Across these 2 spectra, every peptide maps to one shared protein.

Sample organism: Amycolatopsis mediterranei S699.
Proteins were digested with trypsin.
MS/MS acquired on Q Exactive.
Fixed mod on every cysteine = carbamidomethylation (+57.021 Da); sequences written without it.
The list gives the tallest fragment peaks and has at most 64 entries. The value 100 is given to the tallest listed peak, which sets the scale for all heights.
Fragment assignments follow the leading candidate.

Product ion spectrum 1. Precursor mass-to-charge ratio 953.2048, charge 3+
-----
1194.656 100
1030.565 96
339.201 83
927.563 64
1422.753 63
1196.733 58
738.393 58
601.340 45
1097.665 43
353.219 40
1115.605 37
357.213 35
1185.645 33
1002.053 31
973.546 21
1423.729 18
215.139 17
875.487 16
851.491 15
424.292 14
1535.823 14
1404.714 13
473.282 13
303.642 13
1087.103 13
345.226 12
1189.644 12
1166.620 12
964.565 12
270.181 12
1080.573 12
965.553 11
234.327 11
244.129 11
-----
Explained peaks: 345.226 y3 +GLR | 473.282 y4 +Q | 601.340 y5 +Q | 738.393 y6 +H | 851.491 y7 +L | 964.565 y8 +L | 1422.753 y12 | 1535.823 y13 +L | 875.487 y15^2+ +TL | 973.546 y17^2+ +PV | 1002.053 y18^2+ +G | 1030.565 y19^2+ +G | 1087.103 y20^2+ +I | 1115.605 y21^2+ +G | 1194.656 y23^2+ +GT | 270.181 b3 +LGV | 357.213 b4 +S | 1404.714 y12-H2O | 1185.645 y23-H2O^2+ | 339.201 b4-H2O | 215.139 int TL | 244.129 int GVS
Suggested sequence: LGVSIGTGIGGPVTLLTQNDLLHQQGLR [firm]

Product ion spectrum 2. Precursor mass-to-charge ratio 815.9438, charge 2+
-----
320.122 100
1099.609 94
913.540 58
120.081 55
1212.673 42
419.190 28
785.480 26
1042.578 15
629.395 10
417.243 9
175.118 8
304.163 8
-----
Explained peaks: 175.118 y1 +R | 304.163 y2 +E | 417.243 y3 +L | 629.395 y5 +VI | 785.480 y7 +GV | 913.540 y9 +GA | 1042.578 y10 +E | 1099.609 y11 +G | 320.122 b3 +DGF | 419.190 b4 +V | 120.081 Imm-F
Suggested sequence: DGFVLGEGAGVVILER [firm]

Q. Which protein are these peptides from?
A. 3-oxoacyl-(Acyl carrier protein) synthase II (RAM_10670, A0A9R0NTZ9).

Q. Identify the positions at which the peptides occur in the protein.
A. LGVSIGTGIGGPVTLLTQNDLLHQQGLR (107-134), DGFVLGEGAGVVILER (234-249).

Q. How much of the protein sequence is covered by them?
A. Coverage = 44/414 residues = 11%.